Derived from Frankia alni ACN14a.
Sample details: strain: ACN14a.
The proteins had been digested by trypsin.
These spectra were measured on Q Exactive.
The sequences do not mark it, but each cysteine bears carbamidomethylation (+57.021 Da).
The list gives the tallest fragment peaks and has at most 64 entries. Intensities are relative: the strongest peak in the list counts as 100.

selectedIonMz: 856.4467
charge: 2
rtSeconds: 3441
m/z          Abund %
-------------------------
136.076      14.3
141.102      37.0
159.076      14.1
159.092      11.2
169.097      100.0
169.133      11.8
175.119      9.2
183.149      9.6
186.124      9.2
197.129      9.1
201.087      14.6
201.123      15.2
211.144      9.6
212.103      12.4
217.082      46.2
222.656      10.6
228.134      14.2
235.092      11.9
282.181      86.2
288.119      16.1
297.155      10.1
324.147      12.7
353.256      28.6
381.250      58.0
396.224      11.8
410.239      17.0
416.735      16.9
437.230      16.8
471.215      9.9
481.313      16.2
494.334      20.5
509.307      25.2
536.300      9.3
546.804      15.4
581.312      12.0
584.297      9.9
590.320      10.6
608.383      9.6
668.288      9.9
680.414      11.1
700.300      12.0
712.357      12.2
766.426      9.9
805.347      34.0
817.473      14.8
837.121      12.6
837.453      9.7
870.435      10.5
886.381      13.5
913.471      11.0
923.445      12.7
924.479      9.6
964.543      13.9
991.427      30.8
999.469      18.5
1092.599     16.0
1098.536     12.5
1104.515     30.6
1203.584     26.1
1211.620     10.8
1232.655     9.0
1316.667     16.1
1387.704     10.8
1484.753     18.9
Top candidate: AGVPALVIWHFQSAES
Assignment confidence: 0.99
Lower-ranked matches: none close
Mods: none
Monoisotopic mass: 1710.8730 Da
Precursor mass error: +3.4 ppm
Share of listed intensity explained: 48%
Protein match: Methyltransferase (FRAAL5015, Q0RFT6)
Taxon: Frankia alni
Observed mass: 1710.879 Da
Residues whose order the peaks leave open: A1-V3, F11-A14, E15-S16
Identified fragments:
282.181,int PAL
381.250,int VPAL
217.082,y2-H2O
805.347,y7
991.427,y8
1104.515,y9
1203.584,y10
509.307,b6
494.334,int PALVI
1484.753,y13
437.230,int IWH
481.313,a6
288.119,y3-H2O
1316.667,y11
228.134,b3
235.092,y2
396.224,b5
159.092,Imm-W
680.414,int PALVIW
1387.704,y12
668.288,y6
584.297,int IWHF
471.215,int WHF
608.383,b7
536.300,int VIWH